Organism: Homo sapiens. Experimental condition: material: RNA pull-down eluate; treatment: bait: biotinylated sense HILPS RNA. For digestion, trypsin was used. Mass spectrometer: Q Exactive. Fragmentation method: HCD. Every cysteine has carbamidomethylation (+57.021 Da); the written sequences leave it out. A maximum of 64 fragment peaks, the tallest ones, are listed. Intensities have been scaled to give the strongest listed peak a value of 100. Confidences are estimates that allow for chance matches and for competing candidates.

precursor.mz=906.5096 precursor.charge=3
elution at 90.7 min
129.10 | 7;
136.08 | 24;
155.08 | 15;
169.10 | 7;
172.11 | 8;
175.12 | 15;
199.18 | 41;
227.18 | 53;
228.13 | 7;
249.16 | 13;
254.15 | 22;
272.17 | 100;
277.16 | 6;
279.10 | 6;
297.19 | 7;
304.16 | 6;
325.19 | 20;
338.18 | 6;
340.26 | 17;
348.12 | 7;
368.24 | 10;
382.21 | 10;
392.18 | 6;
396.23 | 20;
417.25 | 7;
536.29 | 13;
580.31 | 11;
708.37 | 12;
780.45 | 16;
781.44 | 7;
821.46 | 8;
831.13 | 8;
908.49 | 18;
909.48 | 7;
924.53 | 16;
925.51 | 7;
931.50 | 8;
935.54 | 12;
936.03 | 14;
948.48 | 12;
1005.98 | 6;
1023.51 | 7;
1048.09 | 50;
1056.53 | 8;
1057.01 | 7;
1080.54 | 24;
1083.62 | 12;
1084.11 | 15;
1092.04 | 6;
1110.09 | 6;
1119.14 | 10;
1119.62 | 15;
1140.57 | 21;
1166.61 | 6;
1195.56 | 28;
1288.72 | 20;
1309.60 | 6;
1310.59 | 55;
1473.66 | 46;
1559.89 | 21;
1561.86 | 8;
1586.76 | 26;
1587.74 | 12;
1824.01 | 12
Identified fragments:
m/z 175.12: y1 +R
m/z 272.17: y2 +P
m/z 924.53: y8
m/z 1559.89: y14
m/z 780.45: y14 2+
m/z 935.54: y18 2+
m/z 1048.09: y21 2+ +PGA
m/z 1083.62: y22 2+ +A
m/z 1119.14: y23 2+ +A
m/z 228.13: b3 +AGV
m/z 325.19: b4 +P
m/z 382.21: b5 +G
m/z 297.19: a4
m/z 254.15: int GVP
m/z 396.23: int PGVAA
Matches:
1. AGVPGVAAPGAPAAAPPAKEIPEVLVDPR, 0.90
Formula: C123H201N33O36; Bonds covered: 11 of 28; Taxon: Homo sapiens; Measured neutral mass: 2716.507 Da; Order taken from the database: A1-V3, P9-A11, P12-A15, P16-I21, P22-D27